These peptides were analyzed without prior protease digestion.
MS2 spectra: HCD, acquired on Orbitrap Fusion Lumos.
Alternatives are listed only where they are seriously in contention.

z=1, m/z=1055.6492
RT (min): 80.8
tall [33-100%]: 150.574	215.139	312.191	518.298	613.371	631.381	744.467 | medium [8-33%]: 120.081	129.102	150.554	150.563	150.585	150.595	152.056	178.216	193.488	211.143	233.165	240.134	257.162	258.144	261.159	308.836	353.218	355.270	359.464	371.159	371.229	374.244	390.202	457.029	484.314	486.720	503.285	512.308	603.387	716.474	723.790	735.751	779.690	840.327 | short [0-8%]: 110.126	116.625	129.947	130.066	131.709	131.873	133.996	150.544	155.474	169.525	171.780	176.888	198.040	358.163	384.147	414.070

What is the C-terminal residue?
The residue is valine (V).

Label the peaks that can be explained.
215.139 y2 +PV
312.191 y3 +P
261.159 b2 +FL
390.202 b3 +E
518.298 b4 +K
631.381 b5 +L
744.467 b6 +L
613.371 b5-H2O
233.165 a2
603.387 a5
716.474 a6
211.143 int LP
240.134 int EK-H2O
258.144 int EK
353.218 int LEK-H2O
355.270 int KLL
371.229 int LEK
484.314 int LEKL
120.081 imm(F)

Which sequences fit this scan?
FLEKLLPPV
Reliability: near certain, 99%